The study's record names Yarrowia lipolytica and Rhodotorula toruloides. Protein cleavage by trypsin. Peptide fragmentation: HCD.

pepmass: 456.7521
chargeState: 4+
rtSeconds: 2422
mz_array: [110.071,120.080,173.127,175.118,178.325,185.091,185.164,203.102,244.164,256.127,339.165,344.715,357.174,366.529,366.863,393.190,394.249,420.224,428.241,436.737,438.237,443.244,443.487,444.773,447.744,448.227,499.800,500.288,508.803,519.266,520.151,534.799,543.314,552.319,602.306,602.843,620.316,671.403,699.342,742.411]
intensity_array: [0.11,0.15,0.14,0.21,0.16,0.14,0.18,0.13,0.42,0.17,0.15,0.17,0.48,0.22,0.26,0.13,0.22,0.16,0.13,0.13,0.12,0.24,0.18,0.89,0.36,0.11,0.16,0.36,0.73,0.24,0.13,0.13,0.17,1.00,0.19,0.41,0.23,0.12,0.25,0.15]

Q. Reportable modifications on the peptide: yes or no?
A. No modification to report.

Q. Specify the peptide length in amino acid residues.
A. It contains 15 residues.

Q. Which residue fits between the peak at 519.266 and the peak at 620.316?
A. The observed gap, 101.050, agrees with the residue mass of threonine (T), 101.048.

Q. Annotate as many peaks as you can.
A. 120.080 is imm F, 175.118 is y1+, 185.091 is int(TT-H2O), 203.102 is int(TT), 344.715 is y5++, 394.249 is y6++, 444.773 is y7++, 448.227 is b3+, 499.800 is y8-H2O++, 500.288 is y8-NH3++, 508.803 is y8++, 519.266 is b4+, 543.314 is y9-H2O++, 552.319 is y9++, 602.306 is b5-H2O+, 602.843 is y10++, 620.316 is b5+, 671.403 is y5-NH3+

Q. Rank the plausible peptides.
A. QRYATTSQTVFPLRR - high, 99%

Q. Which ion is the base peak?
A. For m/z 552.319, the assignment is y9++: the last 9 residues (SQTVFPLRR), charge 2+.

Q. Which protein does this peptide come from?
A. aspartyl aminopeptidase (RHTO0S_25e01178g, A0A061BMU6, Rhodotorula toruloides), residues 400 to 414; it is shared, with other genes numbering 3.

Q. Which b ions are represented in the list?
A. b3, b4 and b5.

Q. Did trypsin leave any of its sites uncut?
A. 2, C-terminal to R2 and R14.